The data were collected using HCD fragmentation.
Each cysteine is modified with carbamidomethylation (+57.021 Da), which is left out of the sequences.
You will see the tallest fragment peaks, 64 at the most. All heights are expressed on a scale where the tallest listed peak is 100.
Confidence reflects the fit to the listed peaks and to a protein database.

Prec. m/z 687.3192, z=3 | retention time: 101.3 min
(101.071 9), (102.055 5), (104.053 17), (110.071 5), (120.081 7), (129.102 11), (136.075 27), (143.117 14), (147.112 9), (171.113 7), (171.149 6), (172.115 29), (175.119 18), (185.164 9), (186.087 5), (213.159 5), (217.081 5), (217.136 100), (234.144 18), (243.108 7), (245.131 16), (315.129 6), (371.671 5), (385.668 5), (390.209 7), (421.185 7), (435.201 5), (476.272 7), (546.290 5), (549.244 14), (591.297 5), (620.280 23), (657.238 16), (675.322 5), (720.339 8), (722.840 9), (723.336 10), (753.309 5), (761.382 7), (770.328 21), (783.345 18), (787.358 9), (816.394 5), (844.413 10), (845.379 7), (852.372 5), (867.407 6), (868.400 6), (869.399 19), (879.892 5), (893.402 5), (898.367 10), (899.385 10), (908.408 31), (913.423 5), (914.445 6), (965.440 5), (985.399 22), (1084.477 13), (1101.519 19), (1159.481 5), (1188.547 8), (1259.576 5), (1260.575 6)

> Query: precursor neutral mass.
2058.936 Da, where the mass equals 3 times (m/z − 1.00728).

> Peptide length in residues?
Peptide length = 19 residues.

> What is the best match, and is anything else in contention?
MIGGQEGQASPHFEDLESK - 99%

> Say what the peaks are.
217.136 = a2, 908.408 = y17++, 1101.519 = y9, 234.144 = y2, 783.345 = b8-H2O, 104.053 = M immonium, 245.131 = b2, 143.117 = internal IG-CO, 129.102 = y1-H2O, 723.336 = y13++ iso1, 722.840 = y13++, 101.071 = Q immonium, 787.358 = y14++, 147.112 = y1, 1188.547 = y10, 720.339 = y6, 171.113 = internal IG, 476.272 = y4, 120.081 = F immonium, 243.108 = internal GGQ, 867.407 = y7, 1260.575 = y11 iso1, 315.129 = internal GQE, 110.071 = H immonium, 591.297 = y5, 1259.576 = y11, 186.087 = internal GQ, 217.081 = internal ES, 879.892 = y16++, 102.055 = E immonium